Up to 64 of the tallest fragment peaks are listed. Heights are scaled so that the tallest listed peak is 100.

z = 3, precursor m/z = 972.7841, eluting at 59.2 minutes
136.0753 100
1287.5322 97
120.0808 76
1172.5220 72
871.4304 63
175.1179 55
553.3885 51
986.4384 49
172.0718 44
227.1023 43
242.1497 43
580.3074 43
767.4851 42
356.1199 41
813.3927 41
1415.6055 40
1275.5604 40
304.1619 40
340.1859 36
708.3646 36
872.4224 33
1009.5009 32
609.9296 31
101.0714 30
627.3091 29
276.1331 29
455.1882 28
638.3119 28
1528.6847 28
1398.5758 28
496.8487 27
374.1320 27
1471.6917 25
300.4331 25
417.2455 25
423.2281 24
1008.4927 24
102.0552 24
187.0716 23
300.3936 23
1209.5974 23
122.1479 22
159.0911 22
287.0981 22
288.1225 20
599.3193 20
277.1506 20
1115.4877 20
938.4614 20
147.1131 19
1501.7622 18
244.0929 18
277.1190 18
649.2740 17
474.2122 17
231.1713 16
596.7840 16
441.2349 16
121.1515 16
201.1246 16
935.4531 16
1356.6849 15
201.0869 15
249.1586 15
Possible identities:
- PEITWWFEGEILQDGEDYQYIER (0.99)
Mods: none
Chemical formula: C135H186N30O43
Calculated mass: 2915.3290 Da
Precursor mass error: +0.5 ppm
Share of listed intensity explained: 60%
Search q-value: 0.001
From protein: Nexilin (Nexn, Q7TPW1)
Protein positions: 542-564
Neutral mass: 2915.330 Da
Annotated peaks: 101.0714 (Q immonium), 102.0552 (E immonium), 120.0808 (F immonium), 136.0753 (Y immonium), 159.0911 (W immonium), 175.1179 (y(1)), 187.0716 (int. EG), 227.1023 (b(2)), 242.1497 (int. LQ), 244.0929 (int. QD), 277.1190 (int. FE), 304.1619 (y(2)), 340.1859 (b(3)), 417.2455 (y(3)), 423.2281 (b(4)-H2O), 441.2349 (b(4)), 455.1882 (int. YQY), 474.2122 (int. TWW), 580.3074 (y(4)), 599.3193 (a(5)), 627.3091 (b(5)), 649.2740 (int. WWFE), 708.3646 (y(5)), 813.3927 (b(6)), 871.4304 (y(6)), 1115.4877 (y(8)), 1172.5220 (y(9)), 1275.5604 (b(10)), 1287.5322 (y(10)), 1398.5758 (y(11)-NH3), 1415.6055 (y(11)), 1528.6847 (y(12))

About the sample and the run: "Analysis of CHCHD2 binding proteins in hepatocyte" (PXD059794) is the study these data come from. Taxon: Mus musculus. Peptides were produced with trypsin as the protease. Run on Q Exactive HF.